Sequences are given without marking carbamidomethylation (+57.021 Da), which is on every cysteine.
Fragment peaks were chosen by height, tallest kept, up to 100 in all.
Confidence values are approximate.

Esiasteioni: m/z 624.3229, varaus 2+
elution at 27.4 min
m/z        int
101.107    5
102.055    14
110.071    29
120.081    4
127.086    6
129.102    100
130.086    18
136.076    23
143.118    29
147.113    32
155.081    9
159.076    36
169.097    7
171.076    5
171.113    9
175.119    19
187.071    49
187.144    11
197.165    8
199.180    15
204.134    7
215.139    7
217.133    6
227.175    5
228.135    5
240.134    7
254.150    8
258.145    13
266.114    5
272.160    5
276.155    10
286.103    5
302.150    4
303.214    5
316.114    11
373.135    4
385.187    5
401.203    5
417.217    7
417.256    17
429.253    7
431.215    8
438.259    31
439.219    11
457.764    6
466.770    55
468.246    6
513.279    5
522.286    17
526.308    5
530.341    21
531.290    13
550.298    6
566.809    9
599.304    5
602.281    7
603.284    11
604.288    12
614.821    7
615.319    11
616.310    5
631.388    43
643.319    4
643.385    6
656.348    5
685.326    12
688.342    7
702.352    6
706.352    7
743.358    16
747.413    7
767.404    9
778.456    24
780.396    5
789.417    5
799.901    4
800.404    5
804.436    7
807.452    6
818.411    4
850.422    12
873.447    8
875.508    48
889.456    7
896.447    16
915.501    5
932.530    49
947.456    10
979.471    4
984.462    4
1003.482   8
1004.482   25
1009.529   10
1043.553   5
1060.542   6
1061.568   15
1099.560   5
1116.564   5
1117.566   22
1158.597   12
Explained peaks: {"147.113": "y1", "303.214": "y2", "417.256": "y3", "530.341": "y4", "631.388": "y5", "778.456": "y6", "875.508": "y7", "438.259": "y7(2+)", "932.530": "y8", "466.770": "y8(2+)", "1061.568": "y9", "531.290": "y9(2+)", "566.809": "y10(2+)", "187.071": "b2", "316.114": "b3", "373.135": "b4", "129.102": "y1-18", "130.086": "y1-17", "429.253": "y7-18(2+)", "915.501": "y8-17", "457.764": "y8-18(2+)", "1043.553": "y9-18", "522.286": "y9-18(2+)", "159.076": "a2", "615.319": "prec-18(2+)", "127.086": "int GP-28", "155.081": "int GP", "187.144": "int TI-28", "215.139": "int TI", "228.135": "int IN", "302.150": "int GPF", "101.107": "immonium K", "102.055": "immonium E", "120.081": "immonium F"}
Rank 1: DAEGPFTINRK
Estimated confidence: very high, 99%
Next best: none
Modified residues: none; Theoretical neutral mass: 1246.6306 Da; Error: +0.5 ppm; Explained intensity: 54%; Backbone bonds with an ion: 10 of 10; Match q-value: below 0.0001; Neutral mass: 1246.631 Da

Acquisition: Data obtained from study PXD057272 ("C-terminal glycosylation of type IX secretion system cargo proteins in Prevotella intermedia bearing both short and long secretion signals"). Sample source (organism): Prevotella intermedia ATCC 25611 = DSM 20706. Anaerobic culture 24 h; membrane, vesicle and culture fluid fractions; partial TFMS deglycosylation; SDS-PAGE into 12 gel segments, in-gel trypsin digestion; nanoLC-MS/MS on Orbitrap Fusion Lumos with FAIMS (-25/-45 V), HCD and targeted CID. Enzyme used for proteolysis: trypsin. Note that the instrument was Orbitrap Fusion Lumos.